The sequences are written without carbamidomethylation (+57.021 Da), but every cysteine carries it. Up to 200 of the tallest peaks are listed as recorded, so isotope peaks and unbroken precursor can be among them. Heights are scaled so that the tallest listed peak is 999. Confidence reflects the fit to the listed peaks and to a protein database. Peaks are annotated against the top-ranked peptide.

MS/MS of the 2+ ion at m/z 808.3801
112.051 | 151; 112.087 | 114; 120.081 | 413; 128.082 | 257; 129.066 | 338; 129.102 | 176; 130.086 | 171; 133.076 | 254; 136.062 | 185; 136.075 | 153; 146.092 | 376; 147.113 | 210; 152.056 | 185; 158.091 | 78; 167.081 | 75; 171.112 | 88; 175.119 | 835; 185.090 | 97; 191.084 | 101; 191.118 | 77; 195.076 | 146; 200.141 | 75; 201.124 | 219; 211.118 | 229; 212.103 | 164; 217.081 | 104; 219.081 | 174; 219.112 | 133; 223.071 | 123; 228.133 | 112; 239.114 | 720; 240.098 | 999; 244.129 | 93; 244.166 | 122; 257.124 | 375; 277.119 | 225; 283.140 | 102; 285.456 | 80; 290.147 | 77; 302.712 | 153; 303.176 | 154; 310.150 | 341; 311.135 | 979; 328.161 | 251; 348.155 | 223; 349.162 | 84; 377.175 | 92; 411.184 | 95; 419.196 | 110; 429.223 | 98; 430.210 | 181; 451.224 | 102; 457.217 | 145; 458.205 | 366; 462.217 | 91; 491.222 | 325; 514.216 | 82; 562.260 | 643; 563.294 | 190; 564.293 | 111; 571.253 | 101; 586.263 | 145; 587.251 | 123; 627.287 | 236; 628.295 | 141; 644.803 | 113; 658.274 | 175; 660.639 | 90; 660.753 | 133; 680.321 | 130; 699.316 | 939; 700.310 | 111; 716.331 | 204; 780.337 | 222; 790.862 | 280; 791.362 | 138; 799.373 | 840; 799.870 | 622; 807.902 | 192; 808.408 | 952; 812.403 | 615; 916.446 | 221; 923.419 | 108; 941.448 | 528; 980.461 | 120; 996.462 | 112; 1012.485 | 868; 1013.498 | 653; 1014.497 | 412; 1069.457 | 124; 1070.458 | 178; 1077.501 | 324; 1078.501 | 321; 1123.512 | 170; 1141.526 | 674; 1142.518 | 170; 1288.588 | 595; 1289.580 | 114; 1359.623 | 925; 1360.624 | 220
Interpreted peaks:
112.087  immonium R-NH3
120.081  immonium F
158.091  y1-NH3
175.119  y1
191.118  int. AF-CO
219.112  int. AF
239.114  b2-H2O
240.098  b2-NH3
257.124  b2
277.119  int. FE
290.147  y2
310.150  b3-H2O
311.135  b3-NH3
328.161  b3
348.155  int. AFE
349.162  int. AFE 13C
377.175  y3
419.196  int. AFEA
457.217  b4-H2O
458.205  b4-NH3
462.217  y8-H2O++
491.222  y4
562.260  y5
586.263  b5-H2O
587.251  b5-NH3
644.803  y11++
658.274  b6-NH3
680.321  y12++
699.316  y6
799.373  precursor-H2O++
799.870  precursor-H2O++ 13C
812.403  y7
941.448  y8
1012.485  y9
1123.512  y10-H2O
1141.526  y10
1288.588  y11
1289.580  y11 13C
1359.623  y12
1360.624  y12 13C
Candidate peptides:
- QQAFEAELHANSDR	99%
Modified residues: none
Chemical formula: C67H102N22O25
Mass error: +4.3 ppm
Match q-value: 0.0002
Source protein: Spectrin alpha chain (spc-1, Q21408)
Position in protein: 1554-1567
Observed mass: 1614.746 Da
Order taken from the database: none

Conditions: The study covers Caenorhabditis elegans and Homo sapiens. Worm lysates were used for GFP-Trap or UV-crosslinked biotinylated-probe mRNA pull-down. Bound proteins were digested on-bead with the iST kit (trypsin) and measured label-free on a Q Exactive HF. The protein sample was treated with trypsin for digestion. Instrument: Q Exactive HF; fragmentation: HCD.